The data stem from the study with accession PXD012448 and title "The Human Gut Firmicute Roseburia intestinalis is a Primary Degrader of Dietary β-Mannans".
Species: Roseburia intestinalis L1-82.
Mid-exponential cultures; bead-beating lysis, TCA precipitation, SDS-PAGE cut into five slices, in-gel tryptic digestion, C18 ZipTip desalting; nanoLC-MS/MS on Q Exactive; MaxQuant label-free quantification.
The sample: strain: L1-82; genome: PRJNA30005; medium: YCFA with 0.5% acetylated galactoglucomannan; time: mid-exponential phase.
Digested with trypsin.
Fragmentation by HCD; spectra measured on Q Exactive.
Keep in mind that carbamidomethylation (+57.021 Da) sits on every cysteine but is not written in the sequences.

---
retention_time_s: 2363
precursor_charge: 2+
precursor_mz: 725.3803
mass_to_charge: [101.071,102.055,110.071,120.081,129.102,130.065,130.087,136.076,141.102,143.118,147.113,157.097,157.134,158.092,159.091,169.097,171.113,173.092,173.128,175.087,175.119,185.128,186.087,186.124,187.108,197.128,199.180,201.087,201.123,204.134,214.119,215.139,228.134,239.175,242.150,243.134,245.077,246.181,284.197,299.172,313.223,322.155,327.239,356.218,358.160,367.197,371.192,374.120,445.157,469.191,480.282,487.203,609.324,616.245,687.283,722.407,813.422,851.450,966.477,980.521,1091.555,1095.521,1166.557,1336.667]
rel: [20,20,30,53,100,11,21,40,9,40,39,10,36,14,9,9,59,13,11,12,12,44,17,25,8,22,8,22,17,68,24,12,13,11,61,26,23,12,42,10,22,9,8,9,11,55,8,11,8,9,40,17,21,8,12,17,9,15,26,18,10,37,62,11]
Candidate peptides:
  LGIAEDELELYGK | near certain
Modified residues: none | Chemical formula: C65H104N14O23 | Precursor mass error: +4.3 ppm | Matched intensity: 71% | Cleavages seen: 12 of 12 | Protein's organism: Roseburia intestinalis | Neutral mass: 1448.746 Da | Order not shown by the fragments: none
Peak assignments:
147.113: y1
204.134: y2
367.197: y3
480.282: y4
609.324: y5
722.407: y6
851.450: y7
966.477: y8
1095.521: y9
1166.557: y10
1336.667: y12
171.113: b2
284.197: b3
129.102: y1-H2O
130.087: y1-NH3
186.124: y2-H2O
187.108: y2-NH3
143.118: a2
157.134: IA-CO internal
173.092: AE-CO internal
185.128: IA internal
201.087: AE internal
215.139: EL-CO internal
242.150: GIA internal
243.134: EL internal
245.077: ED internal
356.218: LEL internal
358.160: DEL internal
371.192: GIAE internal
374.120: EDE internal
445.157: AEDE internal
487.203: EDEL internal
102.055: E immonium
136.076: Y immonium